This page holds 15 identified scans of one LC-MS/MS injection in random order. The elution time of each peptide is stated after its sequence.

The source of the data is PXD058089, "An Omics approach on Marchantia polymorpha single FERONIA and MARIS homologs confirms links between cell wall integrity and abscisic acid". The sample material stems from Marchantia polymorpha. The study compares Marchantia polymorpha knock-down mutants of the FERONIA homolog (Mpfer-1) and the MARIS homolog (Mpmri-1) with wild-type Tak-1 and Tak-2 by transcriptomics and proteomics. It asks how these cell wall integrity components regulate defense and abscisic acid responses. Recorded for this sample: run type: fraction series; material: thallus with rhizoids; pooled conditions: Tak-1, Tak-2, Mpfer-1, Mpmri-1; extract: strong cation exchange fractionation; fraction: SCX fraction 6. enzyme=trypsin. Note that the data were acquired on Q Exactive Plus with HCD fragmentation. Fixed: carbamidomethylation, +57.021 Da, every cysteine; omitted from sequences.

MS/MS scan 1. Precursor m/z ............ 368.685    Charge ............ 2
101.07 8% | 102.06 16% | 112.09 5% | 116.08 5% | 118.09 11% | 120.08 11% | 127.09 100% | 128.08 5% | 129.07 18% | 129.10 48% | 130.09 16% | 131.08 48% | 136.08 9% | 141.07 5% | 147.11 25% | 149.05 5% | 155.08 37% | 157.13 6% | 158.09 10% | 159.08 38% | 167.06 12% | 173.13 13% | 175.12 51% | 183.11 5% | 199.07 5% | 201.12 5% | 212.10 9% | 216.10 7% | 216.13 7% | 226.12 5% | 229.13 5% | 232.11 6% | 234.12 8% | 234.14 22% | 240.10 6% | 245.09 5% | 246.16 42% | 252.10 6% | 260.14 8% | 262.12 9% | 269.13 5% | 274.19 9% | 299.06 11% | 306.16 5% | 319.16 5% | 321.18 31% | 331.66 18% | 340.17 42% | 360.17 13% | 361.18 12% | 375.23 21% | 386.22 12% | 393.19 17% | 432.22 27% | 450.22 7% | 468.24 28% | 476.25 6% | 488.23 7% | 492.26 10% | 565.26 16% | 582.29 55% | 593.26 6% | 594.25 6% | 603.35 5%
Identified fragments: 147.11 is y1, 234.14 is y2, 321.18 is y3, 468.24 is y4, 582.29 is y5, 340.17 is y6(2+), 155.08 is b2, 269.13 is b3, 129.10 is y1-H2O, 130.09 is y1-NH3, 216.13 is y2-H2O, 565.26 is y5-NH3, 331.66 is y6-NH3(2+), 252.10 is b3-NH3, 127.09 is a2, 360.17 is parent-NH3(2+), 212.10 is int PN, 234.12 is int NF-CO, 262.12 is int NF, 120.08 is F immonium
Call: GPNFSSK
Conf.: 99%
Eluted at 11.2 min

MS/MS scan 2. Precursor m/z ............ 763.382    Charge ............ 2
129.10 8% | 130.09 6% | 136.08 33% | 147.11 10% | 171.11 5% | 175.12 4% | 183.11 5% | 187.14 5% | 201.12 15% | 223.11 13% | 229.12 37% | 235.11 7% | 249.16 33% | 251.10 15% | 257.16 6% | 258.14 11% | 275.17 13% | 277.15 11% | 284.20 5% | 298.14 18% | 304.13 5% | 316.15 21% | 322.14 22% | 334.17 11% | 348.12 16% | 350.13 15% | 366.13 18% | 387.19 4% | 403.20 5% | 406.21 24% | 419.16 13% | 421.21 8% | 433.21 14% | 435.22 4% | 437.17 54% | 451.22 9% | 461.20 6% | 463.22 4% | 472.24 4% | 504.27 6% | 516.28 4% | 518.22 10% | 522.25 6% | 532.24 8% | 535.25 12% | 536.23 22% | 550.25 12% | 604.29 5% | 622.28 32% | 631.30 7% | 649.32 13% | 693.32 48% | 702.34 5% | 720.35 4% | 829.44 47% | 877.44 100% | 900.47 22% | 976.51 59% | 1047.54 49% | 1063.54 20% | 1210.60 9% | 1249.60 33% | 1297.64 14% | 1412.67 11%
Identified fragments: 147.11 is y1, 275.17 is y2, 406.21 is y3, 535.25 is y4, 622.28 is y5, 693.32 is y6, 877.44 is y8, 976.51 is y9, 1047.54 is y10, 1297.64 is y12, 1412.67 is y13, 229.12 is b2, 316.15 is b3, 550.25 is b5, 649.32 is b6, 129.10 is y1-H2O, 130.09 is y1-NH3, 257.16 is y2-H2O, 258.14 is y2-NH3, 518.22 is y4-NH3, 298.14 is b3-H2O, 461.20 is b4-H2O, 532.24 is b5-H2O, 631.30 is b6-H2O, 201.12 is a2, 522.25 is a5, 171.11 is int AV, 223.11 is int SY-CO, 235.11 is int YA, 251.10 is int SY, 284.20 is int AVL, 304.13 is int SYA-H2O, 322.14 is int SYA, 334.17 is int YAV, 348.12 is int DSY-H2O, 366.13 is int DSY, 419.16 is int ASEM, 421.21 is int SYAV, 437.17 is int DSYA, 136.08 is Y immonium
Call: IDSYAVLAASEMQK
Conf.: 98%
Eluted at 77.1 min

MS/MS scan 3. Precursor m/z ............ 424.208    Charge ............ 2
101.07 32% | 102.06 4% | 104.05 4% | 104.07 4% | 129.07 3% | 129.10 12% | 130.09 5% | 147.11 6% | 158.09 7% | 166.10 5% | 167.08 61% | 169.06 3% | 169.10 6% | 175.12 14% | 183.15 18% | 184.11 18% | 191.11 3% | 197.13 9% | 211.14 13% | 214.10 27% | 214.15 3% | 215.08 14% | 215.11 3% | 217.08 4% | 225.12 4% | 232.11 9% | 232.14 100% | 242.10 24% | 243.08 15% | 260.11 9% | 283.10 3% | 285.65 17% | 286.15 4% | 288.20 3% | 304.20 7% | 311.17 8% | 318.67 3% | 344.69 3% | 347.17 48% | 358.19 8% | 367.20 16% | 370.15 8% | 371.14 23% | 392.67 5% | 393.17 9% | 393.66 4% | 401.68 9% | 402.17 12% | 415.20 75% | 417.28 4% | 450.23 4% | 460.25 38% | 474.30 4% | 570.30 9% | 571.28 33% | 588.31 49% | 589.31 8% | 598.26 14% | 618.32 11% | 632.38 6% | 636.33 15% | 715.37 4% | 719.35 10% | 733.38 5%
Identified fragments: 175.12 is y1, 232.14 is y2, 347.17 is y3, 460.25 is y4, 588.31 is y5, 719.35 is y6, 260.11 is b2, 158.09 is y1-NH3, 215.11 is y2-NH3, 570.30 is y5-H2O, 571.28 is y5-NH3, 285.65 is y5-H2O(2+), 286.15 is y5-NH3(2+), 242.10 is b2-H2O, 243.08 is b2-NH3, 370.15 is b3-H2O, 371.14 is b3-NH3, 598.26 is b5-H2O, 101.07 is a1, 232.11 is a2, 415.20 is parent-H2O(2+), 104.05 is M immonium
Call: QMQLDGR
Conf.: 99%
Eluted at 22.6 min

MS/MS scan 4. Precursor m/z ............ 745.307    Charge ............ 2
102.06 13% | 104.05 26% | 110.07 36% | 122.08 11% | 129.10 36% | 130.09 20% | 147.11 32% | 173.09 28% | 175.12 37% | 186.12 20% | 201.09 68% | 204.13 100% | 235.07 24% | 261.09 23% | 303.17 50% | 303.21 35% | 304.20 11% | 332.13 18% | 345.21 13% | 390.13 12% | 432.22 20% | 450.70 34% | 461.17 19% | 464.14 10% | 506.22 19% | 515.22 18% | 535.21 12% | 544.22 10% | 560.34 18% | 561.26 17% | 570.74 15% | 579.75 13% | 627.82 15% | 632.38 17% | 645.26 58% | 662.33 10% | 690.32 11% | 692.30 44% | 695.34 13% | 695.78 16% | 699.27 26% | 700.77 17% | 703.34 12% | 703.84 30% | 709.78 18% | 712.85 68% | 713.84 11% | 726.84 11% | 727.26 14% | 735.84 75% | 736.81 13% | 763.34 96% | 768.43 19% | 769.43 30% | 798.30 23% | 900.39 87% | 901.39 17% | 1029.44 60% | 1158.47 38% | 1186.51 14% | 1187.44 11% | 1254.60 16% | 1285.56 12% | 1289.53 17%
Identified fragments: 175.12 is y1, 303.17 is y2, 432.22 is y3, 561.26 is y4, 692.30 is y5, 763.34 is y6, 900.39 is y7, 450.70 is y7(2+), 1029.44 is y8, 515.22 is y8(2+), 1158.47 is y9, 579.75 is y9(2+), 1289.53 is y10, 645.26 is y10(2+), 709.78 is y11(2+), 201.09 is b2, 332.13 is b3, 461.17 is b4, 727.26 is b6, 798.30 is b7, 1187.44 is b10, 506.22 is y8-H2O(2+), 570.74 is y9-H2O(2+), 700.77 is y11-H2O(2+), 173.09 is a2, 699.27 is a6, 261.09 is int EM, 390.13 is int EME, 102.06 is E immonium, 104.05 is M immonium, 110.07 is H immonium
Call: AEMEEHAMEEQR
Conf.: 99%
Eluted at 26.5 min

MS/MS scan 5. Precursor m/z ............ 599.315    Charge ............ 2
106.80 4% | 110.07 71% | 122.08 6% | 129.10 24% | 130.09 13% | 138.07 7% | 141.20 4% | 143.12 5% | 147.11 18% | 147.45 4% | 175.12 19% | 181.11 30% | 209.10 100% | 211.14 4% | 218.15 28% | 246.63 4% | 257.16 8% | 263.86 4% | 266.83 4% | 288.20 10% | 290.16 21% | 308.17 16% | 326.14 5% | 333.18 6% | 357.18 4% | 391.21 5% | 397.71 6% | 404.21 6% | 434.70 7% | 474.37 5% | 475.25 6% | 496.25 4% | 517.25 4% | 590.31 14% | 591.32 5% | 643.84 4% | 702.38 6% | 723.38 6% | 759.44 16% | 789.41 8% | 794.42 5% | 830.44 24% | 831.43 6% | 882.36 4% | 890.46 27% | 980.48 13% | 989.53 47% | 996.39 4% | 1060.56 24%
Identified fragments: 147.11 is y1, 218.15 is y2, 333.18 is y3, 404.21 is y4, 475.25 is y5, 702.38 is y7, 789.41 is y8, 890.46 is y9, 989.53 is y10, 1060.56 is y11, 209.10 is b2, 308.17 is b3, 496.25 is b5, 723.38 is b7, 794.42 is b8, 397.71 is b8(2+), 980.48 is b10, 129.10 is y1-H2O, 130.09 is y1-NH3, 290.16 is b3-H2O, 391.21 is b4-H2O, 591.32 is b6-H2O, 181.11 is a2, 590.31 is parent-H2O(2+), 110.07 is H immonium
Call: HAVTSLNAADAK
Conf.: 99%
Eluted at 23.2 min

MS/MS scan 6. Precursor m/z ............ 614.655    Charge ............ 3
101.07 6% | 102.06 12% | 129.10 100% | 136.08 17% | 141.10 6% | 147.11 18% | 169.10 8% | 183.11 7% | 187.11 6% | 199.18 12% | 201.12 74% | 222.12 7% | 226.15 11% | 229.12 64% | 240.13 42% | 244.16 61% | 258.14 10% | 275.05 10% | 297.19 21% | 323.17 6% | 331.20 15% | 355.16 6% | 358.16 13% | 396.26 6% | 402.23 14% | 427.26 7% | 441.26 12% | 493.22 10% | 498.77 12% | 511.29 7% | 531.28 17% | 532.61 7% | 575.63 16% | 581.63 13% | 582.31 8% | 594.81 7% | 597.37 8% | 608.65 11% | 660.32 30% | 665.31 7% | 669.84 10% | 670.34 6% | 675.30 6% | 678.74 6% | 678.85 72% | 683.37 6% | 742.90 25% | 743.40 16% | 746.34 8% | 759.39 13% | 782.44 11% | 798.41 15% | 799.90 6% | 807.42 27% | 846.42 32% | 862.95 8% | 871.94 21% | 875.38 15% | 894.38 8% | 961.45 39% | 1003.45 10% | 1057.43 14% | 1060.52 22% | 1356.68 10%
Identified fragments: 147.11 is y1, 244.16 is y2, 331.20 is y3, 402.23 is y4, 531.28 is y5, 660.32 is y6, 759.39 is y7, 846.42 is y8, 961.45 is y9, 1060.52 is y10, 594.81 is y11(2+), 678.85 is y13(2+), 742.90 is y14(2+), 807.42 is y15(2+), 871.94 is y16(2+), 581.63 is y16(3+), 229.12 is b2, 358.16 is b3, 782.44 is b7, 441.26 is b8(2+), 498.77 is b9(2+), 799.90 is b15(2+), 129.10 is y1-H2O, 226.15 is y2-H2O, 669.84 is y13-H2O(2+), 670.34 is y13-NH3(2+), 798.41 is y15-H2O(2+), 201.12 is a2, 608.65 is parent-H2O(3+), 141.10 is int PA-CO, 169.10 is int PA, 187.11 is int SV, 240.13 is int EK-H2O, 258.14 is int EK, 297.19 is int KPA, 396.26 is int PAKV, 511.29 is int PAKVD, 102.06 is E immonium
Call: VEEKPAKVDSVEEASPK
Conf.: 99%
Eluted at 30.1 min

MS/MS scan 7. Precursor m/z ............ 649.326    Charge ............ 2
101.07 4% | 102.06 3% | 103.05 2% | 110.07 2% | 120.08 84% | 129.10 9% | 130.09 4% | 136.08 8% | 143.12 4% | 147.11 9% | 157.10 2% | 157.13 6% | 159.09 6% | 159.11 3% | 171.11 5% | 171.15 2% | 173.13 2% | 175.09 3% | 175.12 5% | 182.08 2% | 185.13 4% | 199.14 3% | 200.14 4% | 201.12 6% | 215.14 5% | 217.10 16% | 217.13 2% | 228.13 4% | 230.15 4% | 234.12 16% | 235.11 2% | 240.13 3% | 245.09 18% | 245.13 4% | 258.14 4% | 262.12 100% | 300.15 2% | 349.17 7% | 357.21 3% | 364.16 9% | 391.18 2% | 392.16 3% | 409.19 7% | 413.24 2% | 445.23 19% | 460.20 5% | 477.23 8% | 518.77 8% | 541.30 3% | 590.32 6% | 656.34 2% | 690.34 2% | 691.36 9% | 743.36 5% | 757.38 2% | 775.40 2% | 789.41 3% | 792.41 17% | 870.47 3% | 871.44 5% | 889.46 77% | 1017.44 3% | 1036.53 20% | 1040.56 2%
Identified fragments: 147.11 is y1, 349.17 is y3, 477.23 is y4, 590.32 is y5, 691.36 is y6, 792.41 is y7, 889.46 is y8, 445.23 is y8(2+), 518.77 is y9(2+), 262.12 is b2, 409.19 is b3, 129.10 is y1-H2O, 130.09 is y1-NH3, 460.20 is y4-NH3, 871.44 is y8-H2O, 245.09 is b2-NH3, 391.18 is b3-H2O, 392.16 is b3-NH3, 234.12 is a2, 215.14 is int TL, 217.13 is int FP-CO, 245.13 is int FP, 300.15 is int PTT, 413.24 is int PTTL, 541.30 is int PTTLQ, 101.07 is Q immonium, 120.08 is F immonium
Call: FNFPTTLQSDK
Conf.: 99%
Eluted at 74.7 min

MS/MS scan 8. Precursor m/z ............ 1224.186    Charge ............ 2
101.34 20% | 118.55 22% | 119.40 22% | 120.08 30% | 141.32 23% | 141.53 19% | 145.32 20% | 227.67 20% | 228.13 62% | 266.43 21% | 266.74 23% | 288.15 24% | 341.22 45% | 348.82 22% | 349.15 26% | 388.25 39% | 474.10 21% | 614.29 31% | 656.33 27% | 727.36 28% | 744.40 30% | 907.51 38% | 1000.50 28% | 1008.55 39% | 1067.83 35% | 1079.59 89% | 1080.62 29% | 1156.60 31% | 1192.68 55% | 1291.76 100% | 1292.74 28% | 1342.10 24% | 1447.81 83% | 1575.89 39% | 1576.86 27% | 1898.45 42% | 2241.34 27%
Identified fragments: 388.25 is y3, 907.51 is y8, 1008.55 is y9, 1079.59 is y10, 1192.68 is y11, 1291.76 is y12, 1575.89 is y15, 228.13 is b2, 341.22 is b3, 744.40 is b7, 1000.50 is b9, 1156.60 is b11, 656.33 is b6-NH3, 727.36 is b7-NH3, 120.08 is F immonium
Call: INIFNAAQQGVVIATGFTTIIQK
Conf.: 99%
Eluted at 99.3 min

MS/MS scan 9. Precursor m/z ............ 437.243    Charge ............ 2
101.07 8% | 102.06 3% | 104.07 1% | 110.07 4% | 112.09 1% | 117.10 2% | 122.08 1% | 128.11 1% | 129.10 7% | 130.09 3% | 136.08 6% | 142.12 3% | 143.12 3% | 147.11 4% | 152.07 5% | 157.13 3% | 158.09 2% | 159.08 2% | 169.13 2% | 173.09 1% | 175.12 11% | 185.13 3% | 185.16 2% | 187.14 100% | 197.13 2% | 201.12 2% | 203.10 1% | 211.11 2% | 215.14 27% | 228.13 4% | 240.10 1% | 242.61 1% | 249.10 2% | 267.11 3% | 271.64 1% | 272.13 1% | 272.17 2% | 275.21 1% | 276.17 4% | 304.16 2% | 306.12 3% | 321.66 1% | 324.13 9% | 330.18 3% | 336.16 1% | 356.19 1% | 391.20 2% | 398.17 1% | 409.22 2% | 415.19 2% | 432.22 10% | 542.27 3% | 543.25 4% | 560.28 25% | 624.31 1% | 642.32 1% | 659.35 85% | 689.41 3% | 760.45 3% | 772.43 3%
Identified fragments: 175.12 is y1, 304.16 is y2, 432.22 is y3, 560.28 is y4, 659.35 is y5, 330.18 is y5(2+), 772.43 is y6, 215.14 is b2, 158.09 is y1-NH3, 415.19 is y3-NH3, 542.27 is y4-H2O, 543.25 is y4-NH3, 271.64 is y4-H2O(2+), 272.13 is y4-NH3(2+), 642.32 is y5-NH3, 321.66 is y5-NH3(2+), 197.13 is b2-H2O, 187.14 is a2, 228.13 is int VQ, 356.19 is int VQQ, 101.07 is Q immonium, 102.06 is E immonium, 112.09 is R-NH3 immonium
Call: TIVQQER
Conf.: 99%
Eluted at 15.0 min

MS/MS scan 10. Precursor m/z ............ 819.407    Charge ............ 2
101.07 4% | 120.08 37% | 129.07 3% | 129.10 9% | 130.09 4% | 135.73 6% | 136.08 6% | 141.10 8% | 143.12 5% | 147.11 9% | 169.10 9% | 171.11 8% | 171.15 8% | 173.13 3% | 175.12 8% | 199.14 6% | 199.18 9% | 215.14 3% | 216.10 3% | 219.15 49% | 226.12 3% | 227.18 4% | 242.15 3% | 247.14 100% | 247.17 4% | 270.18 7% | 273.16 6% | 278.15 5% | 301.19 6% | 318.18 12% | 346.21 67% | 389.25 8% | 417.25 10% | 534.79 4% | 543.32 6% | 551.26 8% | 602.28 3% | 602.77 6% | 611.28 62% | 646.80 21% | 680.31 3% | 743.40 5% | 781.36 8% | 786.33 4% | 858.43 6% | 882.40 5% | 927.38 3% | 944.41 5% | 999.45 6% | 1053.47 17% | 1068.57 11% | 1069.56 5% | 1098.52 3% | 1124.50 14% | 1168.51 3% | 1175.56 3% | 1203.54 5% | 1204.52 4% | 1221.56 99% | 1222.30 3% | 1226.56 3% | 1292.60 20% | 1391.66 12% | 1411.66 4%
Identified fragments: 147.11 is y1, 278.15 is y2, 551.26 is y4, 680.31 is y5, 781.36 is y6, 882.40 is y7, 1053.47 is y9, 1124.50 is y10, 1221.56 is y11, 611.28 is y11(2+), 1292.60 is y12, 646.80 is y12(2+), 1391.66 is y13, 247.14 is b2, 346.21 is b3, 417.25 is b4, 129.10 is y1-H2O, 130.09 is y1-NH3, 1203.54 is y11-H2O, 1204.52 is y11-NH3, 602.28 is y11-H2O(2+), 602.77 is y11-NH3(2+), 219.15 is a2, 389.25 is a4, 101.07 is int AG-CO, 129.07 is int AG, 141.10 is int AP-CO, 143.12 is int VA-CO, 169.10 is int AP, 171.11 is int VA, 171.15 is int VV-CO, 199.14 is int VV, 216.10 is int NT, 226.12 is int PAG, 270.18 is int VVA, 120.08 is F immonium
Call: FVVAPAGNTTECLMK
Conf.: 99%
Eluted at 74.0 min

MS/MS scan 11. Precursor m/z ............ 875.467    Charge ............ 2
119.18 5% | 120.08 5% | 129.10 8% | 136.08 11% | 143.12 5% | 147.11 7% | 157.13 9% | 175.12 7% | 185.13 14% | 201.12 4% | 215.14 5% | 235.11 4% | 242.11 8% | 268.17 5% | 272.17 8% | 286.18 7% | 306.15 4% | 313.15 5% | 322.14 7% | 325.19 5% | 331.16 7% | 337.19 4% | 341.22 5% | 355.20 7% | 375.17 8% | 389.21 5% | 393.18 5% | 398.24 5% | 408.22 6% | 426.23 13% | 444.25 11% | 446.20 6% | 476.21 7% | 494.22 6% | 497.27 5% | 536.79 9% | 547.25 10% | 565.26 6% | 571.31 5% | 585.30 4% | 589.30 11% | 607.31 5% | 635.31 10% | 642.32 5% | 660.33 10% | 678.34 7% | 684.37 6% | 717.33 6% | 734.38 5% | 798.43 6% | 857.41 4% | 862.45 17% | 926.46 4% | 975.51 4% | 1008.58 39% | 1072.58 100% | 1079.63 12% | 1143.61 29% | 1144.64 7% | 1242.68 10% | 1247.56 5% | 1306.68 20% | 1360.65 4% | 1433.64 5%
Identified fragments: 147.11 is y1, 389.21 is y3, 635.31 is y5, 734.38 is y6, 862.45 is y8, 975.51 is y9, 1072.58 is y10, 536.79 is y10(2+), 1143.61 is y11, 1306.68 is y12, 185.13 is b2, 286.18 is b3, 444.25 is b5, 607.31 is b6, 678.34 is b7, 129.10 is y1-H2O, 1008.58 is y10-CH4SO, 1242.68 is y12-CH4SO, 268.17 is b3-H2O, 355.20 is b4-H2O, 426.23 is b5-H2O, 589.30 is b6-H2O, 660.33 is b7-H2O, 157.13 is a2, 215.14 is int LT, 235.11 is int AY, 306.15 is int AYA, 322.14 is int SAY, 341.22 is int LGAV, 375.17 is int GAVM[+15.9949], 393.18 is int SAYA, 585.30 is int PLGAVM[+15.9949], 136.08 is Y immonium
Call: ALTSAYAPLGAVM[+15.9949]VNQK
Conf.: 99%
Eluted at 75.9 min

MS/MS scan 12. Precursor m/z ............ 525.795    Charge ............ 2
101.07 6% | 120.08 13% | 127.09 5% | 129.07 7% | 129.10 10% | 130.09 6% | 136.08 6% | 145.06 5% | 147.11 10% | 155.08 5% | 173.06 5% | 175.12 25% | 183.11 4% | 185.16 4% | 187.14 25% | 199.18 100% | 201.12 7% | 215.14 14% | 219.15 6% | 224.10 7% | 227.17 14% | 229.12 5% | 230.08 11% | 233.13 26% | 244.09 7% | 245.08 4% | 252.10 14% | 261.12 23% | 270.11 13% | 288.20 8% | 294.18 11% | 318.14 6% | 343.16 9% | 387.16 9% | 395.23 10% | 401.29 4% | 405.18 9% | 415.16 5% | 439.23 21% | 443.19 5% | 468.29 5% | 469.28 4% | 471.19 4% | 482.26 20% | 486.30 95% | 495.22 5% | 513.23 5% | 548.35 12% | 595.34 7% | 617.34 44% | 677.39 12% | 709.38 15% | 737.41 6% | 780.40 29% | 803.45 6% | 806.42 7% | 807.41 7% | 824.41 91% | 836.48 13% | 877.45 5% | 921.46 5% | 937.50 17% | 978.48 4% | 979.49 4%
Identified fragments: 147.11 is y1, 294.18 is y2, 395.23 is y3, 482.26 is y4, 595.34 is y5, 709.38 is y6, 824.41 is y7, 937.50 is y8, 227.17 is b2, 129.10 is y1-H2O, 130.09 is y1-NH3, 199.18 is a2, 343.16 is int IDN, 120.08 is F immonium
Call: LIDNISTFK
Conf.: 99%
Further peaks fit a co-eluting peptide: DGPYMPTLR (2+), giving 173.06 is b2, 175.12 is y1, 270.11 is b3, 288.20 is y2, 486.30 is y4, 617.34 is y5, 780.40 is y6, 877.45 is y7
Eluted at 65.4 min

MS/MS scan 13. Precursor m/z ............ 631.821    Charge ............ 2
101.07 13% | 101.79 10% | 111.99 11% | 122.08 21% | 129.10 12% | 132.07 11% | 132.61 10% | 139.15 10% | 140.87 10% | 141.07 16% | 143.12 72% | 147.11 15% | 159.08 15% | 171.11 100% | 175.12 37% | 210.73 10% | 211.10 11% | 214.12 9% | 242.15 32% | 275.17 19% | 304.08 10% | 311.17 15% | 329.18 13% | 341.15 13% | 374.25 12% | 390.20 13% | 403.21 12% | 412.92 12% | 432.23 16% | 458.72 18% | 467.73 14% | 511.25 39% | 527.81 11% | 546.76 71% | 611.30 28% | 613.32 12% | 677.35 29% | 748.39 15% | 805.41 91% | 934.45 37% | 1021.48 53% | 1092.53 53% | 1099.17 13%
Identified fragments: 175.12 is y1, 374.25 is y3, 677.35 is y6, 748.39 is y7, 805.41 is y8, 403.21 is y8(2+), 934.45 is y9, 467.73 is y9(2+), 1021.48 is y10, 511.25 is y10(2+), 1092.53 is y11, 546.76 is y11(2+), 171.11 is b2, 242.15 is b3, 329.18 is b4, 458.72 is y9-H2O(2+), 311.17 is b4-H2O, 143.12 is a2, 141.07 is int AS-H2O, 159.08 is int AS
Call: AVASEGATSDAKR
Conf.: 99%
Eluted at 9.6 min

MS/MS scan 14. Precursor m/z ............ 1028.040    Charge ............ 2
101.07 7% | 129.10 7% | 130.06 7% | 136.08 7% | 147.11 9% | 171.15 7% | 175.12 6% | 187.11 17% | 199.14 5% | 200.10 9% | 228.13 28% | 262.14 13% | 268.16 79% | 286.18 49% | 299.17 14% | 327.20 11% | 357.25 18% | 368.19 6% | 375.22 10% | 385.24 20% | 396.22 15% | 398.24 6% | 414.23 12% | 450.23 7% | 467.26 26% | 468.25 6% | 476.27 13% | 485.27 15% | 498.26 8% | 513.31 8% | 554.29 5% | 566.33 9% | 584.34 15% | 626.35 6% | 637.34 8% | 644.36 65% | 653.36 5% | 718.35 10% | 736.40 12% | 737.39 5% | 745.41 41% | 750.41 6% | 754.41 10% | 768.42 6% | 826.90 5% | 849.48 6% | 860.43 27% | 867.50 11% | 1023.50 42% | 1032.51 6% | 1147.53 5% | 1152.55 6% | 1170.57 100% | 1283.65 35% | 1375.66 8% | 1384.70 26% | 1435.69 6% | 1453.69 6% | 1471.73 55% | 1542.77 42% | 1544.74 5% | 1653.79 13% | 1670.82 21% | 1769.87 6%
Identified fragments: 147.11 is y1, 262.14 is y2, 375.22 is y3, 476.27 is y4, 644.36 is y6, 745.41 is y7, 860.43 is y8, 1023.50 is y9, 1170.57 is y10, 1283.65 is y11, 1384.70 is y12, 1471.73 is y13, 1542.77 is y14, 1670.82 is y15, 187.11 is b2, 286.18 is b3, 385.24 is b4, 513.31 is b5, 584.34 is b6, 129.10 is y1-H2O, 626.35 is y6-H2O, 1152.55 is y10-H2O, 1653.79 is y15-NH3, 826.90 is y15-H2O(2+), 268.16 is b3-H2O, 566.33 is b6-H2O, 653.36 is b7-H2O, 754.41 is b8-H2O, 867.50 is b9-H2O, 357.25 is a4, 171.15 is int VV-CO, 199.14 is int VV, 200.10 is int QA, 228.13 is int VQ, 299.17 is int VQA, 327.20 is int VVQ, 398.24 is int VVQA, 414.23 is int SVVQ, 498.26 is int PATLD, 101.07 is Q immonium, 136.08 is Y immonium
Call: VSVVQASTIFYDTPATLDK
Conf.: 99%
Eluted at 87.0 min

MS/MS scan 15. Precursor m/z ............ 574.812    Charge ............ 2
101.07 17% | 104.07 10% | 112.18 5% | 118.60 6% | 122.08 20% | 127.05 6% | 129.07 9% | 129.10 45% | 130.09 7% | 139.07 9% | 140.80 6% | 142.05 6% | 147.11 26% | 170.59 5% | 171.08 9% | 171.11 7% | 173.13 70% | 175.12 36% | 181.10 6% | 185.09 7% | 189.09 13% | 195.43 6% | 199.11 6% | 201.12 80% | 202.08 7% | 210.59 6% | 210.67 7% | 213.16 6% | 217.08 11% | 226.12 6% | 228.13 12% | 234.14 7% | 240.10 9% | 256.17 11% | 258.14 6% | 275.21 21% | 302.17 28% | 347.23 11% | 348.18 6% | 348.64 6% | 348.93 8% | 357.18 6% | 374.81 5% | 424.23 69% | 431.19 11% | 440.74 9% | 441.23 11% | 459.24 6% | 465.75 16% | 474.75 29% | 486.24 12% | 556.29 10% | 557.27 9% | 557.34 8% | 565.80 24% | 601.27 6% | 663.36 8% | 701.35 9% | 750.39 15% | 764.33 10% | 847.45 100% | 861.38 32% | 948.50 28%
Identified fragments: 147.11 is y1, 275.21 is y2, 663.36 is y6, 750.39 is y7, 847.45 is y8, 424.23 is y8(2+), 948.50 is y9, 474.75 is y9(2+), 201.12 is b2, 302.17 is b3, 129.10 is y1-H2O, 130.09 is y1-NH3, 465.75 is y9-H2O(2+), 173.13 is a2, 565.80 is parent-H2O(2+), 171.11 is int TP-CO, 181.10 is int TP-H2O, 185.09 is int PS, 189.09 is int TD-CO, 199.11 is int TP, 217.08 is int TD, 357.18 is int TPSA
Call: SLTPSATTDKK
Conf.: 99%
Eluted at 15.2 min